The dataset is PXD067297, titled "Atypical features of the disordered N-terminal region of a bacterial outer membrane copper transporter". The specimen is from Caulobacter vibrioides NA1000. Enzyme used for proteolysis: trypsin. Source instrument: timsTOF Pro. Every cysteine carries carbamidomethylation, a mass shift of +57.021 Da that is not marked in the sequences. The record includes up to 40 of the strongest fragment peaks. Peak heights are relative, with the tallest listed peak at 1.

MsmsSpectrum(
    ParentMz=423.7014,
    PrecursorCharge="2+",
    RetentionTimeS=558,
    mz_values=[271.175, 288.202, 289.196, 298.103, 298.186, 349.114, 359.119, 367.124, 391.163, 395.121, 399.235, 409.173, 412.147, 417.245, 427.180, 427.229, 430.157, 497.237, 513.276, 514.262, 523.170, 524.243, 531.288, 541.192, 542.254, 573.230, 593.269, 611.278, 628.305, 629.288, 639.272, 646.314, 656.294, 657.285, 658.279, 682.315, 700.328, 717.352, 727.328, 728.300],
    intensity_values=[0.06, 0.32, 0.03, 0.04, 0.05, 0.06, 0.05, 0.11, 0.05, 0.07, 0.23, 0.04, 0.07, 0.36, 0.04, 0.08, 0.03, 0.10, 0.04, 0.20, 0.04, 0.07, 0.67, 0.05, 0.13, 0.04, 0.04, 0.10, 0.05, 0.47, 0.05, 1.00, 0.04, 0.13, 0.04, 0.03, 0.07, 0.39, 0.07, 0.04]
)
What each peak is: 271.175 y_2-NH3, 288.202 y_2, 298.103 b_3-H2O, 359.119 internal DNE, 399.235 y_3-H2O, 412.147 b_4-H2O, 417.245 y_3, 430.157 b_4, 513.276 y_4-H2O, 514.262 y_4-NH3, 531.288 y_4, 541.192 b_5-H2O, 628.305 y_5-H2O, 629.288 y_5-NH3, 646.314 y_5, 700.328 y_6-NH3, 717.352 y_6
Best hit: EADNEIR - 99%
Elemental formula: C33H55N11O15; Theoretical neutral mass: 845.3879 Da; Precursor mass error: +0.4 ppm; Backbone bonds with an ion: 5 of 6; Protein's organism: Caulobacter vibrioides; Residues the ladder does not order: I6-R7